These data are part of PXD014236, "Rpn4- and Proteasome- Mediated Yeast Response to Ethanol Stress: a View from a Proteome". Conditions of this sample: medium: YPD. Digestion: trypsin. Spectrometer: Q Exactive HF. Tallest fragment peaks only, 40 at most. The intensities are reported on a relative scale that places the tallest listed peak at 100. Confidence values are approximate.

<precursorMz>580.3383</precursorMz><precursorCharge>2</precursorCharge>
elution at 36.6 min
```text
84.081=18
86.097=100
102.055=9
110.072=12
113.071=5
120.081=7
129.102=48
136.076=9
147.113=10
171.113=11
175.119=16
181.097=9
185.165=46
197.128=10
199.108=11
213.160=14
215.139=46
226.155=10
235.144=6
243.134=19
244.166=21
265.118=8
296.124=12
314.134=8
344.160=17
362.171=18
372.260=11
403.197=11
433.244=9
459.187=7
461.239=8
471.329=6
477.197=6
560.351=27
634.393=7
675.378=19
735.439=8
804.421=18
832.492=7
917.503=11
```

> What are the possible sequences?
VLDPTYVKPK
Est. probability: 99%

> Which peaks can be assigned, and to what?
86.097 = L/I immonium; 129.102 = y1-H2O; 185.165 = a2; 244.166 = y2; 362.171 = internal PTY; 84.081 = K-NH3 immonium; 344.160 = internal PTY-H2O; 213.160 = b2; 296.124 = internal DPT-H2O; 372.260 = y3; 226.155 = y2-H2O; 147.113 = y1; 136.076 = Y immonium; 461.239 = internal PTYV; 735.439 = y6; 314.134 = internal DPT; 832.492 = y7; 634.393 = y5; 471.329 = y4; 477.197 = internal DPTY

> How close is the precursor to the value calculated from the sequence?
The error is -2.4 ppm, given a calculated m/z of 580.3397.